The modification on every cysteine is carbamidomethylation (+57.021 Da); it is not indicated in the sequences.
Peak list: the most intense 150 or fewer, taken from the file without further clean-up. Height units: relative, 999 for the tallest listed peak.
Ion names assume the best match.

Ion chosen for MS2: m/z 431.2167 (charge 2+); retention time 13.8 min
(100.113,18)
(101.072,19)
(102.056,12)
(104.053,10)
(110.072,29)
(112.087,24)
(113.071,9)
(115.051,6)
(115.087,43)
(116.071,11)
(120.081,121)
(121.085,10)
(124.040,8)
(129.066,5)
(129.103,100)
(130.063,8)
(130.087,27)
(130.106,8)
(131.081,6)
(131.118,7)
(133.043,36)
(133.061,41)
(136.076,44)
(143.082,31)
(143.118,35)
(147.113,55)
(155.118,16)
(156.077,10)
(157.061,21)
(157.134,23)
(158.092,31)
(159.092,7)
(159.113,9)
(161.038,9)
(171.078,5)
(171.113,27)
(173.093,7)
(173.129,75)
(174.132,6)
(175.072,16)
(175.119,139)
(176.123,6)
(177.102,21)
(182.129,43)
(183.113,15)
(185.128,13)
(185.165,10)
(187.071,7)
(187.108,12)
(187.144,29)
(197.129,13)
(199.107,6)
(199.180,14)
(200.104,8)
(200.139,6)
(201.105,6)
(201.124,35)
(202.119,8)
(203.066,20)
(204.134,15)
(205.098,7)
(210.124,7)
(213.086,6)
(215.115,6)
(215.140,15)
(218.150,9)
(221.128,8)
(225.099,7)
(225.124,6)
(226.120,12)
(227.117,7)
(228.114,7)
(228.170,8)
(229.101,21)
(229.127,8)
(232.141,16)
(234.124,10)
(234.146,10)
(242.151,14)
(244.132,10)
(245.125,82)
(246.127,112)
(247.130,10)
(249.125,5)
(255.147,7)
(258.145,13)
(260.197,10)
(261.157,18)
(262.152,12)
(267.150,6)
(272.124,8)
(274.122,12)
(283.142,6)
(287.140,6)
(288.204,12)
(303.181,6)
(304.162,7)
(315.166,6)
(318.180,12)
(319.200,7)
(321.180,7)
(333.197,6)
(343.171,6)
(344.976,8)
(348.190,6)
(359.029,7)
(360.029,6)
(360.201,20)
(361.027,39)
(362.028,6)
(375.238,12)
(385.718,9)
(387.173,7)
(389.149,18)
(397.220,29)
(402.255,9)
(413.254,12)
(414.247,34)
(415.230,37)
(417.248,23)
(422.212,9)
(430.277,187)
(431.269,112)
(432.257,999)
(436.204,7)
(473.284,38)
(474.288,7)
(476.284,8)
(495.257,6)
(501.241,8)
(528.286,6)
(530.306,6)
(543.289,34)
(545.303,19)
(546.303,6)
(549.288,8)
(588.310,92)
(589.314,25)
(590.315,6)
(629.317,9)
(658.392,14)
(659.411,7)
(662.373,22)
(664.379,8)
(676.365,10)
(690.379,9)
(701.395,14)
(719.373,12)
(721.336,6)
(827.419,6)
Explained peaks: 175.119 = y1, 232.141 = y2, 360.201 = y3, 473.284 = y4, 588.310 = y5, 701.395 = y6, 274.122 = b2, 389.149 = b3, 158.092 = y1-NH3, 215.115 = y2-NH3, 343.171 = y3-NH3, 133.043 = a1, 246.127 = a2, 422.212 = parent-H2O++, 101.072 = imm. Q, 112.087 = imm. R-NH3, 176.123 = y1 isotope, 247.130 = a2 isotope, 474.288 = y4 isotope, 589.314 = y5 isotope, 590.315 = y5 2nd isotope
Putative peptide: CLDLQGR
Chance of being right: 0.99
Modified residues: only the fixed ones | Elemental formula: C34H60N12O12S | Theoretical neutral mass: 860.4174 Da | Error: +1.6 ppm | Measured neutral mass: 860.419 Da | Stretches of unproven order: none

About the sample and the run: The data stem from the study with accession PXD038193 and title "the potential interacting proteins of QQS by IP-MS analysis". Taxonomy: Arabidopsis thaliana. Experimental condition: material: anthers; time: flower stage 12-15; genotype: QQS overexpression (35S:QQS-GFP); extract: anti-GFP immunoprecipitation. The digest was prepared with trypsin. Fragment spectra were generated by HCD and measured on LTQ.